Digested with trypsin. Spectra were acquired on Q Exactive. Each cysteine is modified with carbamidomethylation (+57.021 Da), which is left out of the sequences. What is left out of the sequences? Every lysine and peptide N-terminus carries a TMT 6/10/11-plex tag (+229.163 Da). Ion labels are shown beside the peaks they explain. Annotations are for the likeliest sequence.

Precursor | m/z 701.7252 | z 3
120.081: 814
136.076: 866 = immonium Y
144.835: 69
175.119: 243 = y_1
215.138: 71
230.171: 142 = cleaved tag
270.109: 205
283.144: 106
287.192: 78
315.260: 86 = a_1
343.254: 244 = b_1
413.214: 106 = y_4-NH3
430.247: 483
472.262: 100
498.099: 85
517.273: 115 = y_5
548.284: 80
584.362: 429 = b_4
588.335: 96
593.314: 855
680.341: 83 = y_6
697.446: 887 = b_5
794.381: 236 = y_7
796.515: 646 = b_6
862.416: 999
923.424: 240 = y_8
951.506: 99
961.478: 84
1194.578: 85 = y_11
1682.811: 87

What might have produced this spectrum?
LPSGLVIASLENYSPASR (prob. 99%)

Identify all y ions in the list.
y1, y5, y6, y7, y8 and y11.

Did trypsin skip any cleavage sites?
No site was missed.

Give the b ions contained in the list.
b1, b4, b5 and b6.

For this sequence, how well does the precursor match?
The theoretical m/z is 701.7264, which gives an error of -1.8 ppm.